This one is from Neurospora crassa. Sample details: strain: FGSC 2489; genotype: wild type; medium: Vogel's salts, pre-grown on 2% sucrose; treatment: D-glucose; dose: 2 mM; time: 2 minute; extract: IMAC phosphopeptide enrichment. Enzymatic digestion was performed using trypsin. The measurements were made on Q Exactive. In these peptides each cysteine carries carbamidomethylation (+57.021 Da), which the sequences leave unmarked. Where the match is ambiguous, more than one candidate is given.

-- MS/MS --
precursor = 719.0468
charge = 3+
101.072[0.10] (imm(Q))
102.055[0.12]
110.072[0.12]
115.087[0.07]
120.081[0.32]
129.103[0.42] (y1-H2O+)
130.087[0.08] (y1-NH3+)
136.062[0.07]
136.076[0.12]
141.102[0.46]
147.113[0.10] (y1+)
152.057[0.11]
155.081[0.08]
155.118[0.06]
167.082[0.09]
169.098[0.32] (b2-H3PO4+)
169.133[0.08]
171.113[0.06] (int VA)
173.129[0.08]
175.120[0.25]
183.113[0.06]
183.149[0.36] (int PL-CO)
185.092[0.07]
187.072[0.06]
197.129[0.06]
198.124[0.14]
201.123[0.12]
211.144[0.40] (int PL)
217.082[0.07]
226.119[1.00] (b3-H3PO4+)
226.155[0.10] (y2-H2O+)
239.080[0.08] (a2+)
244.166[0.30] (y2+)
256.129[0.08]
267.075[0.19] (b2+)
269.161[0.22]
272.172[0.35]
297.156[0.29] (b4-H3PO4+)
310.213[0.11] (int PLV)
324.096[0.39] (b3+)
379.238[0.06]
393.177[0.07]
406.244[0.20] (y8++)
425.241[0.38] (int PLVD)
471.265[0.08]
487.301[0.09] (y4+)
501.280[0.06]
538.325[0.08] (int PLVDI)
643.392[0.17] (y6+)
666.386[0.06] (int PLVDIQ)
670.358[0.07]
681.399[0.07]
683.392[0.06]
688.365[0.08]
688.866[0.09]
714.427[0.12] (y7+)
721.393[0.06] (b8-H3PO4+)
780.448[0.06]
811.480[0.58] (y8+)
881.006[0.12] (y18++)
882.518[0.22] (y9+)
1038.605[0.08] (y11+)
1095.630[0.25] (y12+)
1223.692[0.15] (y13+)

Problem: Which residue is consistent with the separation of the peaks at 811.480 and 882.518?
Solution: Observed difference: 71.038. Matching residue: alanine (A). Residue mass: 71.037.

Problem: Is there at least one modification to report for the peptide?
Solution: Yes, modified as follows: phosphorylation on S1.

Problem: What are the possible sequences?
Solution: {"S[+79.9663]VGAPLVDIQGGVAPAGVSRPK": "99%"}

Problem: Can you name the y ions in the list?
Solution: y1, y2, y4, y6, y7, y8, y9, y11, y12, y13 and y18.

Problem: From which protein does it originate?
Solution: Alpha-1,4 glucan phosphorylase (NCU07027, Q7S9A9), residues 17 to 38.

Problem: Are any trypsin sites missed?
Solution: None.

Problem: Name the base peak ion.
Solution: Ion: b3-H3PO4+. m/z: 226.119. Corresponds to the first 3 residues (SVG), charge 1+ after loss of phosphoric acid.